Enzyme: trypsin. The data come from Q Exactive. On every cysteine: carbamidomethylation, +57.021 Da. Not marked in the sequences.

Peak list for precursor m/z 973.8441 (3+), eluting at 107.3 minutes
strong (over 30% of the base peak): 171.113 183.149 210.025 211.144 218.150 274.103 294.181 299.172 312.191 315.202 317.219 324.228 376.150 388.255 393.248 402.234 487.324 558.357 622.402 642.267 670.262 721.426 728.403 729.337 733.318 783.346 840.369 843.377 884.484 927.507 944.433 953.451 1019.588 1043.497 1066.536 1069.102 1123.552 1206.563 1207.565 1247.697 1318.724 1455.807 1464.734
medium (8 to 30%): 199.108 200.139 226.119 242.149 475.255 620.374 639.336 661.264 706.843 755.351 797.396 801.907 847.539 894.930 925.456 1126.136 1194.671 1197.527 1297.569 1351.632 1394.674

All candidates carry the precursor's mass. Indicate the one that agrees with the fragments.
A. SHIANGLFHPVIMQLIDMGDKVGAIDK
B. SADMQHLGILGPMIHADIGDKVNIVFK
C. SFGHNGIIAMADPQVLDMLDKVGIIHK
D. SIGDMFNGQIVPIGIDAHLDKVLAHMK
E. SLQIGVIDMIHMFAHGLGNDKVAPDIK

B, i.e. SADMQHLGILGPMIHADIGDKVNIVFK. Ion matches (b and y): 0 for A, 19 for B, 0 for C, 0 for D and 1 for E.

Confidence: 99%
Peak annotations:
  953.451 b9
  783.346 b7
  294.181 y2
  670.262 b6
  274.103 b3
  840.369 b8
  1066.536 b10
  642.267 a6
  1019.588 y9
  1318.724 y12
  393.248 y3
  1247.697 y11
  1464.734 b14
  1455.807 y13
  1069.102 y20^2+
  728.403 y13^2+
  927.507 y17^2+
  1123.552 b11
  755.351 a7
  847.539 y7
  925.456 a9
  620.374 y5